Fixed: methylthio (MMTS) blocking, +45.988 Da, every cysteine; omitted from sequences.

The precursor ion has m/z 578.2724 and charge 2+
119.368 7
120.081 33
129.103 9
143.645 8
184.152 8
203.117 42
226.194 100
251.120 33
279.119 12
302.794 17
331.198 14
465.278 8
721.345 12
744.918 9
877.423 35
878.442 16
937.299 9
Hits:
1. FMGVCQLPSK, 90%
Bonds covered: 3 of 9
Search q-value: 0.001
Observed mass: 1154.530 Da
Fragment matches:
331.198: y3
721.345: y6
877.423: y8
279.119: b2
129.103: y1-H2O
251.120: a2
120.081: F immonium

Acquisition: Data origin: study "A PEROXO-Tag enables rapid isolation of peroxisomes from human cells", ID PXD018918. This one is from Homo sapiens. The study introduces a peroxisome-targeted 3XHA epitope tag (PEROXO-Tag) and an anti-HA immunoprecipitation workflow for rapid isolation of peroxisomes from HEK293T cells, characterised by proteomics. Sample details: strain: HEK293T; material: whole-cell lysate; extract: none (whole-cell digest); pool: Control-PEROXO and HA-PEROXO cells combined, high pH fractionated. The protease here was trypsin. The instrument was Q Exactive HF-X.